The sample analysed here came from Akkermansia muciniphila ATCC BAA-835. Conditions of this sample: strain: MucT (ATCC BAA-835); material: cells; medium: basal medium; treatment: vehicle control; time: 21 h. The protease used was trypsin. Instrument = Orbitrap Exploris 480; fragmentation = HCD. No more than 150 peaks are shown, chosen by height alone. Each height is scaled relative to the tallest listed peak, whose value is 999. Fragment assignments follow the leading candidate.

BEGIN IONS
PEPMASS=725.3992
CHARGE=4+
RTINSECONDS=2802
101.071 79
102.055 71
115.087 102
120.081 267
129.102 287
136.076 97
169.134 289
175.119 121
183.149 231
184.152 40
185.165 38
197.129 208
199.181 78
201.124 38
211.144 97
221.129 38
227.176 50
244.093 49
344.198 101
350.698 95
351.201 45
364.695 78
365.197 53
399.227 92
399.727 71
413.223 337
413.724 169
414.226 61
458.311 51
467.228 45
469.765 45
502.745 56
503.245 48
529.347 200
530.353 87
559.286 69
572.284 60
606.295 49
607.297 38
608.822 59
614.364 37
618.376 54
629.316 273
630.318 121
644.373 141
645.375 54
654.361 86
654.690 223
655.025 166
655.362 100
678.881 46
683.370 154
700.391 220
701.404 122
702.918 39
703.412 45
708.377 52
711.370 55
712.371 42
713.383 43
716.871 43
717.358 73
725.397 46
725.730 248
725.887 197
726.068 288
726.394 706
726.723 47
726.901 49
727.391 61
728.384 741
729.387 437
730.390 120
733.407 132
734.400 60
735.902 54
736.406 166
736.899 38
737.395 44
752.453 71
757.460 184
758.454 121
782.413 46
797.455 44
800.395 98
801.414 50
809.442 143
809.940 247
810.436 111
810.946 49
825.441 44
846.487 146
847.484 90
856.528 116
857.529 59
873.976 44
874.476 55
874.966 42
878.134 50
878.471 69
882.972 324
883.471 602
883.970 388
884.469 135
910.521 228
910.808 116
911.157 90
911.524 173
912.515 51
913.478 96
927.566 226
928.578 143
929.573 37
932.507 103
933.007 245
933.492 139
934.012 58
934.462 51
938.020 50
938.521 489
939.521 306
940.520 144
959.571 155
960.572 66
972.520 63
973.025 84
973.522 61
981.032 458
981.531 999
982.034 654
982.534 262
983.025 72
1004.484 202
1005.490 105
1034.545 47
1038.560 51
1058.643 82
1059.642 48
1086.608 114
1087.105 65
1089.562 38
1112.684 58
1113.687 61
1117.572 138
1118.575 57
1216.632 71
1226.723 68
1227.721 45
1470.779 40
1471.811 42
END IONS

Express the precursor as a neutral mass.
With 1.00728 as the proton mass, (m/z − 1.00728) × 4 = 2897.568 Da.

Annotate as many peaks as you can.
y1 +R: 175.119
y4 +ALV: 458.311
y5 +A: 529.347
y6 +D: 644.373
y7 +L: 757.460
y8 +V: 856.528
y9 +A: 927.566
y11 +GK: 1112.684
y12 +N: 1226.723
y14 +DE: 1470.779
y14++: 735.902
y15++ +F: 809.442
y16++ +F: 882.972
y17++ +V: 932.507
y18++ +P: 981.032
y18+++: 654.361
b5: 629.316
b6 +V: 728.384
b6++: 364.695
b7 +P: 825.441
b7++: 413.223
b8 +L: 938.521
b8++: 469.765
y16-H2O++: 873.976
y18-NH3++: 972.520
a1: 101.071
a6: 700.391
prec++++: 725.397
PVF internal: 344.198
AVLD internal: 399.227
PVFFD internal: 606.295
PLPVFF internal: 701.404
imm E: 102.055
imm F: 120.081
b6++ iso1: 365.197
b7++ iso1: 413.724
b7++ iso2: 414.226
y5 iso1: 530.353
PVFFD internal iso1: 607.297
b5 iso1: 630.318
y6 iso1: 645.375
b6 iso1: 729.387
b6 iso2: 730.390
y15++ iso1: 809.940
y15++ iso2: 810.436
y8 iso1: 857.529
y16-H2O++ iso1: 874.476
y16++ iso1: 883.471
y16++ iso2: 883.970
y16++ iso3: 884.469
b8 iso1: 939.521
b8 iso2: 940.520
y18-NH3++ iso1: 973.025
y18-NH3++ iso2: 973.522
y18++ iso1: 981.531
y18++ iso2: 982.034
y18++ iso3: 982.534
y11 iso1: 1113.687
y12 iso1: 1227.721

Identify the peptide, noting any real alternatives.
QRTWGVPLPVFFDENGKAVLDAALVR
Posterior probability: 98%

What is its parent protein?
Isoleucine--tRNA ligase (ileS, B2UM84), residues 462 to 487.

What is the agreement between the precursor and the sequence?
We calculate m/z 725.3961, so the error is +4.3 ppm.